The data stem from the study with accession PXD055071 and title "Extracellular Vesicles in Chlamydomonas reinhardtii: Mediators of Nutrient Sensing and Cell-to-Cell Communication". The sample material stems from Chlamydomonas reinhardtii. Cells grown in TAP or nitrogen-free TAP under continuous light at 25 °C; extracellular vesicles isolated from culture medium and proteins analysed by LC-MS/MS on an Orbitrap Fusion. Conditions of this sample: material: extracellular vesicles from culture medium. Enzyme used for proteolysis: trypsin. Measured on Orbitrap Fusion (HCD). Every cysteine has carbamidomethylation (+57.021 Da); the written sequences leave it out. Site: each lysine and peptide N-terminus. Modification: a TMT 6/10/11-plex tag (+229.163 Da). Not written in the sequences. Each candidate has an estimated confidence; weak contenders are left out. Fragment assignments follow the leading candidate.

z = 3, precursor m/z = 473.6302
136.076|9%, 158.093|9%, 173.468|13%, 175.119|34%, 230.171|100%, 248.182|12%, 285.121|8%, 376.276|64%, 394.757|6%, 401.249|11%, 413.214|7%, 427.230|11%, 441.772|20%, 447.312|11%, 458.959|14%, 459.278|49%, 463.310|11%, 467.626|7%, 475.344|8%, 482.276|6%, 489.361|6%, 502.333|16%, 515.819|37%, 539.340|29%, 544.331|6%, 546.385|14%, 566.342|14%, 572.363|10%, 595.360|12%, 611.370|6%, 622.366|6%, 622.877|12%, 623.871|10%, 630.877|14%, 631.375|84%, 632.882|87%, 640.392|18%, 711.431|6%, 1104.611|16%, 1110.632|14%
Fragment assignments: 175.119 y1+, 631.375 y5+, 394.757 b4++, 515.819 b6++, 566.342 b7++, 622.877 b8++, 158.093 y1-NH3+, 467.626 p-H2O+++, 230.171 intact tag
Ranking:
- KSGGIETLR (0.85)
- KSGGEITLR (0.10)
Chemical formula: C56[13C]8H113N15[15N]2O18; Calculated mass: 1417.8659 Da; Mass error: +2.0 ppm; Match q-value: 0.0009; Precursor neutral mass: 1417.869 Da